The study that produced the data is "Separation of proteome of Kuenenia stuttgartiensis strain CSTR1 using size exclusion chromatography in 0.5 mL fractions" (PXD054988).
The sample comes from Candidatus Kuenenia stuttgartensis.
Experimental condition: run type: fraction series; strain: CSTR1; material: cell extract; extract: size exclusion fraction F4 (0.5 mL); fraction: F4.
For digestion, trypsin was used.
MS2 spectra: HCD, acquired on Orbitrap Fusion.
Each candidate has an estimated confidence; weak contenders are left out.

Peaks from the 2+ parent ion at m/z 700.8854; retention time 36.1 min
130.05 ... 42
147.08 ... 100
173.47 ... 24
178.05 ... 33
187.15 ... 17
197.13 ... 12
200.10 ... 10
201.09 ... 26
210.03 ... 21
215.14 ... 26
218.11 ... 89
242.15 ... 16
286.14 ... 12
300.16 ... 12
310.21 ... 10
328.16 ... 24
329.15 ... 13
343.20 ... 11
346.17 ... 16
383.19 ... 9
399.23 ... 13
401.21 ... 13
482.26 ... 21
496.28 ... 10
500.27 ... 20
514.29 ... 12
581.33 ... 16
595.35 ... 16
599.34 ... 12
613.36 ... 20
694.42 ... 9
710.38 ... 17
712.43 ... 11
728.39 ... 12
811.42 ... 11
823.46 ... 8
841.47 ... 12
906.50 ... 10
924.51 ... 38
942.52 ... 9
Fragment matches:
147.08 → y(1)
218.11 → y(2)
130.05 → y(1)-NH3
924.51 → b(9)-H2O
201.09 → y(2)-NH3
215.14 → b(2)
328.16 → y(3)-H2O
613.36 → b(6)
187.15 → a(2)
595.35 → b(6)-H2O
242.15 → LQ internal
346.17 → y(3)
401.21 → TLGE internal
329.15 → y(3)-NH3
399.23 → LGEV internal
841.47 → b(8)
300.16 → LGE internal
514.29 → b(5)
286.14 → GEV internal
197.13 → b(2)-H2O
712.43 → b(7)
343.20 → TLQ internal
496.28 → b(5)-H2O
200.10 → y(2)-H2O
310.21 → b(3)-H2O
942.52 → b(9)
694.42 → b(7)-H2O
823.46 → b(8)-H2O
Possible sequences:
1. ITLGEVVETLQAQ - 0.99
Chemical formula: C61H105N15O22
Calculated mass: 1399.7559 Da
Mass error: +0.3 ppm
Share of listed intensity explained: 75%
Bonds covered: 9 of 12
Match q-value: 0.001
Observed mass: 1399.756 Da
Specificity: one end was not made by the enzyme
Order not fixed by the main ion series: I1-T2, L3-E5